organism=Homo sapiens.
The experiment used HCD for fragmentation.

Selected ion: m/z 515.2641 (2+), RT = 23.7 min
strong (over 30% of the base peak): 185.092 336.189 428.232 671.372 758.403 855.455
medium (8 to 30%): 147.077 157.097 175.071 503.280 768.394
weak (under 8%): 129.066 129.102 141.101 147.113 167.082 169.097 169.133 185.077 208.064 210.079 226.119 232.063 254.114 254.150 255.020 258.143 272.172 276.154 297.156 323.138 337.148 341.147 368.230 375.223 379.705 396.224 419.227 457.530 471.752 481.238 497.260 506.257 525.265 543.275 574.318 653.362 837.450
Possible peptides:
1) SSPSPAGAVEK 0.99
Calculated mass: 1028.5138 Da; Mass error: -0.2 ppm; Share of listed intensity explained: 92%; Bond coverage: 9 of 10; Protein's organism: Homo sapiens; Precursor neutral mass: 1028.514 Da
Matched peaks: 129.07 AG internal | 129.10 y1-H2O+ | 141.10 PA-CO internal | 147.08 a2+ | 147.11 y1+ | 157.10 SP-CO internal | 167.08 SP-H2O internal | 169.10 PA internal | 175.07 b2+ | 185.09 SP internal | 226.12 PAG internal | 254.11 b3-H2O+ | 258.14 y2-H2O+ | 276.15 y2+ | 297.16 PAGA internal | 336.19 y7++ | 341.15 b4-H2O+ | 375.22 y3+ | 379.71 y8++ | 396.22 PAGAV internal | 419.23 y9-H2O++ | 428.23 y9++ | 471.75 y10++ | 481.24 PSPAGA internal | 503.28 y5+ | 506.26 p-H2O++ | 525.27 PAGAVE internal | 574.32 y6+ | 653.36 y7-H2O+ | 671.37 y7+ | 758.40 y8+ | 837.45 y9-H2O+ | 855.46 y9+